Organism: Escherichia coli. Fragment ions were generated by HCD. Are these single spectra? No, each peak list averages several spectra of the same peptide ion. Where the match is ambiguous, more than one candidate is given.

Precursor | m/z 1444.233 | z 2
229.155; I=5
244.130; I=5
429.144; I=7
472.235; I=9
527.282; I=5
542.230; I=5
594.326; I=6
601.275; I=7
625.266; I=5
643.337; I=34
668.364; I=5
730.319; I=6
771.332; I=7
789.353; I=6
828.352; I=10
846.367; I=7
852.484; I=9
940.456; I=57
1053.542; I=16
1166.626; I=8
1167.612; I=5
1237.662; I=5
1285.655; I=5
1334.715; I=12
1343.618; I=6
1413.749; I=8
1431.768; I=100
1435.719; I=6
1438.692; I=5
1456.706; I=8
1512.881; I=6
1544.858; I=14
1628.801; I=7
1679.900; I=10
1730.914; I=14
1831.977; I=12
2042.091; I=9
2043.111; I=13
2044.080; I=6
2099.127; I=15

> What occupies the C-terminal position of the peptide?
The residue is lysine (K).

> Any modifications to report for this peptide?
Negative.

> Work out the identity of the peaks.
- y(4), 472.235
- y(5), 601.275
- y(6), 730.319
- y(8), 940.456
- y(9), 1053.542
- y(10), 1166.626
- y(11), 1237.662
- y(12), 1334.715
- y(13), 1431.768
- y(14), 1544.858
- y(16), 1730.914
- y(17), 1831.977
- y(19), 2042.091
- y(20), 2099.127
- b(7), 789.353
- b(8), 846.367
- b(13), 1343.618
- b(14), 1456.706
- y(13)-H2O, 1413.749
- b(4)-H2O, 429.144
- b(5)-H2O, 542.230
- b(7)-H2O, 771.332
- b(8)-H2O, 828.352
- b(14)-H2O, 1438.692
- precursor-NH3(2+), 1435.719
- y(10) M+1, 1167.612
- y(19) M+1, 2043.111

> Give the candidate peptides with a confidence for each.
EGMELTQGPITGELPPALLPIEEHGMK
Confidence: 99%
Other candidates: none

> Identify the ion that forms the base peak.
It is y(13) at m/z 1431.768: the last 13 residues (PPALLPIEEHGMK), charge 1+.